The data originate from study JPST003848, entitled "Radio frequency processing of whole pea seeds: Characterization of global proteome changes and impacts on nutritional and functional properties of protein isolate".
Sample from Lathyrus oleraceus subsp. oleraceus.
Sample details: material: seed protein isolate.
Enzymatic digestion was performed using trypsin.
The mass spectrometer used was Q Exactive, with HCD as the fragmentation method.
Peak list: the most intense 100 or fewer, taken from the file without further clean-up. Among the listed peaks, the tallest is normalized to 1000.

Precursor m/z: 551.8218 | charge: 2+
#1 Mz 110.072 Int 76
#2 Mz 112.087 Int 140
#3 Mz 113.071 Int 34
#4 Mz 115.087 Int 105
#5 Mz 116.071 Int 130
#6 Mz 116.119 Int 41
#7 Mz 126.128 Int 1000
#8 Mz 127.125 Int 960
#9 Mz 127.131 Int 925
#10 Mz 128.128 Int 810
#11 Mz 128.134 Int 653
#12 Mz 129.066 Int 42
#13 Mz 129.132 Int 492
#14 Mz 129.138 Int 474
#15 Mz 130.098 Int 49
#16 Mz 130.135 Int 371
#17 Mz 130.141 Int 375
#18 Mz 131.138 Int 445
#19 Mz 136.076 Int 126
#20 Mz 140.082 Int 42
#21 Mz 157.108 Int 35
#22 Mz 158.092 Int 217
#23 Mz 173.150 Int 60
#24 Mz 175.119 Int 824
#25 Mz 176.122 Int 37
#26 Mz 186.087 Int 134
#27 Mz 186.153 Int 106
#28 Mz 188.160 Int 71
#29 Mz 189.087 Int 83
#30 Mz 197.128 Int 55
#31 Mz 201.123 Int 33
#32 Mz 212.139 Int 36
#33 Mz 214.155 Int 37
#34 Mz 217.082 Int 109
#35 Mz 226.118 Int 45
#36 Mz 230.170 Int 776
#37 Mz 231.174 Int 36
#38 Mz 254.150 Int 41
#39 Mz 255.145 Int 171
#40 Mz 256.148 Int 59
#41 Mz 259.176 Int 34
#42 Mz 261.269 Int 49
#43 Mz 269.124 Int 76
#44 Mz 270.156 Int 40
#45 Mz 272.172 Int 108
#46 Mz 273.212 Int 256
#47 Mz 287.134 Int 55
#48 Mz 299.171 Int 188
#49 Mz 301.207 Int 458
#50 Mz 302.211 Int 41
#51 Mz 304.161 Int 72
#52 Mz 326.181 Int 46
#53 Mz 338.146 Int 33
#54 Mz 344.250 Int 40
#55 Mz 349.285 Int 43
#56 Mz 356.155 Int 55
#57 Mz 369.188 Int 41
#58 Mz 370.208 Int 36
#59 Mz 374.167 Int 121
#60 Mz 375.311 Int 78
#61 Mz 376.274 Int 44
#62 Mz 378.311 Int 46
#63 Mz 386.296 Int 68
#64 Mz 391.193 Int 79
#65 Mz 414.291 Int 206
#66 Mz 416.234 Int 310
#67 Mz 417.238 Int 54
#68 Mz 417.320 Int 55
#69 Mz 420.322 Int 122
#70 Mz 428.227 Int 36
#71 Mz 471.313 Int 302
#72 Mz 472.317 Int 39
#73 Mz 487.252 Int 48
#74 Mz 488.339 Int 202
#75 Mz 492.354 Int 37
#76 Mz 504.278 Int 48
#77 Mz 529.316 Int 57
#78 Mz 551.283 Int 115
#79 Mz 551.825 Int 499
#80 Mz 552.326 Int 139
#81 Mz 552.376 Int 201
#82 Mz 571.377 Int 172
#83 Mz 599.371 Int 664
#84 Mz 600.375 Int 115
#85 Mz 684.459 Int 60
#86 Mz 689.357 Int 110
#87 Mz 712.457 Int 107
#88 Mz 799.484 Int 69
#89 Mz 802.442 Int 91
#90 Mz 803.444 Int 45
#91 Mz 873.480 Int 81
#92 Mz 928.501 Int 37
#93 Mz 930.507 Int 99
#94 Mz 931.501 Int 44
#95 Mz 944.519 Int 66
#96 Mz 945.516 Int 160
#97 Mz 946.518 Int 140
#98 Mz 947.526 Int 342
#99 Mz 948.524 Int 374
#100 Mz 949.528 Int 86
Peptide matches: {"(+229.16)-ALGQISER": 0.90}
PTMs: a TMT 6/10/11-plex tag on the N-terminus
Molecular formula: C44[13C]4H84N13[15N]O15
Calculated monoisotopic mass: 1101.6345 Da
Mass error: -5.0 ppm
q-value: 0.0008
Measured neutral mass: 1101.629 Da
Order taken from the database: none
Fragment assignments: 112.087 is imm R-NH3, 126.128 is reporter ion, 127.125 is reporter ion, 127.131 is reporter ion, 128.128 is reporter ion, 128.134 is reporter ion, 129.132 is reporter ion, 129.138 is reporter ion, 130.135 is reporter ion, 130.141 is reporter ion, 131.138 is reporter ion, 157.108 is y1-H2O, 158.092 is y1-NH3, 175.119 is y1, 176.122 is y1 isotope, 230.170 is tag ion, 231.174 is tag ion isotope, 273.212 is a1, 287.134 is y2-NH3, 299.171 is int. LGQ, 301.207 is b1, 302.211 is b1 isotope, 304.161 is y2, 374.167 is y3-NH3, 386.296 is a2, 391.193 is y3, 414.291 is b2, 471.313 is b3, 472.317 is b3 isotope, 487.252 is y4-NH3, 504.278 is y4, 551.825 is precursor++, 552.326 is precursor++ isotope, 571.377 is a4, 599.371 is b4, 600.375 is b4 isotope, 684.459 is a5, 689.357 is y6, 712.457 is b5, 799.484 is b6, 802.442 is y7, 803.444 is y7 isotope